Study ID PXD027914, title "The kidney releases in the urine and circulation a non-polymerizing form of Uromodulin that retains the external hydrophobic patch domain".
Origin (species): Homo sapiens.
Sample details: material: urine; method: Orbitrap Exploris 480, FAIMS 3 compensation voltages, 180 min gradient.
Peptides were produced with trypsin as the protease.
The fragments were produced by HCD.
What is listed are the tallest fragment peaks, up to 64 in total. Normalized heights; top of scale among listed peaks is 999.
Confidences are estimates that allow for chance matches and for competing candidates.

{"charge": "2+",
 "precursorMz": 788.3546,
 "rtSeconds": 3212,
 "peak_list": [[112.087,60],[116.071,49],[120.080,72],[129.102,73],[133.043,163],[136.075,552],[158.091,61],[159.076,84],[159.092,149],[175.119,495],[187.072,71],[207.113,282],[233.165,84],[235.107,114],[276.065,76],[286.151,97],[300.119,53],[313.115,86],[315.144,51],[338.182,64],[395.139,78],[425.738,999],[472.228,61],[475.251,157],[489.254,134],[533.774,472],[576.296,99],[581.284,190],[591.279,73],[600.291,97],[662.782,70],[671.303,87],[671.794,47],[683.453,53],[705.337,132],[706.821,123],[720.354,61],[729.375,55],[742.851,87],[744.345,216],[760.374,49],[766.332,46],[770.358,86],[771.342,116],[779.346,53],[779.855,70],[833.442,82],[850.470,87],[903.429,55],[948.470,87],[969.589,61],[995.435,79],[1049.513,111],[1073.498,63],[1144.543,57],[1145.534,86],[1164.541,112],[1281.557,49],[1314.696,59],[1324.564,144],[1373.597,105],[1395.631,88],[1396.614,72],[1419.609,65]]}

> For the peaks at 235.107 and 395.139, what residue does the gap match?
gap=160.032; residue=cysteine (C) with carbamidomethylation; residue mass=160.031

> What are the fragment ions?
112.087 imm R-NH3, 133.043 imm C(cam), 136.075 imm Y, 158.091 y1-NH3, 159.092 imm W, 175.119 y1, 207.113 a2, 235.107 b2, 276.065 int. C[Carbamidomethyl]D, 338.182 y2, 395.139 b3, 425.738 y6++, 533.774 y8++, 581.284 y4, 671.303 y10++, 706.821 y11++, 720.354 y5-NH3, 779.346 precursor-H2O++, 833.442 y6-NH3, 850.470 y6, 948.470 y7-NH3, 1049.513 y8-NH3, 1164.541 y9-NH3, 1324.564 y10-NH3

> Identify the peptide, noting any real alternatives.
YAC[Carbamidomethyl]DTDLRGWYR
Confidence: near certain
Competing matches: n/a

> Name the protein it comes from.
Uromodulin (UMOD, P07911), residues 193 to 204.

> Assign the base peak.
m/z 425.738 is labelled y6++, which refers to the last 6 residues (LRGWYR), charge 2+.

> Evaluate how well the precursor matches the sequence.
+0.7 ppm, based on a calculated m/z of 788.3541.